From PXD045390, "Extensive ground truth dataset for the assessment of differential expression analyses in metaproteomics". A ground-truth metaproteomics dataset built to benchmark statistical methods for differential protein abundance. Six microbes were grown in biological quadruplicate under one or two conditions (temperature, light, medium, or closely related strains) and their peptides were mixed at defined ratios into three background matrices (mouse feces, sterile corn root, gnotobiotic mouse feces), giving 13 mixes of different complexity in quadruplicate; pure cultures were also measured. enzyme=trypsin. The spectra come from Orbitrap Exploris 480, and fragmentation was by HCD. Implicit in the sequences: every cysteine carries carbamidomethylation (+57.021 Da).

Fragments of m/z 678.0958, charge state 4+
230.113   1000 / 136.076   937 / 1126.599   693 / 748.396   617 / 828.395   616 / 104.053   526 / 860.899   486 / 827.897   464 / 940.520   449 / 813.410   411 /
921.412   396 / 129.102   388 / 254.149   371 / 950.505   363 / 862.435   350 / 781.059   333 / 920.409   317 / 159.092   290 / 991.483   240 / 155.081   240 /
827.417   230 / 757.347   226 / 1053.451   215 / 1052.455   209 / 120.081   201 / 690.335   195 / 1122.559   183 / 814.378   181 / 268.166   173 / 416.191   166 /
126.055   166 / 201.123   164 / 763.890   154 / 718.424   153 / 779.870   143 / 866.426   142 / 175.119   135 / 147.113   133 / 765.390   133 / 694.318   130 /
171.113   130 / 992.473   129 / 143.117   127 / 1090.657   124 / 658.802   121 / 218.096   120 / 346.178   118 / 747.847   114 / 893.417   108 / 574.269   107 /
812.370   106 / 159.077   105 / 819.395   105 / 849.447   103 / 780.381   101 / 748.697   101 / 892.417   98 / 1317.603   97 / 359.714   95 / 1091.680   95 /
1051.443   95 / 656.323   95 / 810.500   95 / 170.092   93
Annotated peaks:
175.119 y1 +R
690.335 y10++
747.847 y11++ +D
812.370 y12++ +E
860.899 y13++ +P
574.269 y13+++
1122.559 y18++
748.697 y18+++
781.059 y19+++ +P
813.410 y20+++ +P
159.077 b2 +GT
254.149 b3-H2O
120.081 immonium F
159.092 immonium W
ID: GTLPPPKGQLPEDWEDREQTLFR
Chance of being right: 0.90
Mods: none
Theoretical neutral mass: 2708.3558 Da
Intensity explained: 20%
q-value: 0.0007
Measured neutral mass: 2708.354 Da
Order not fixed by the main ion series: G1-T2, P6-L10, W14-F22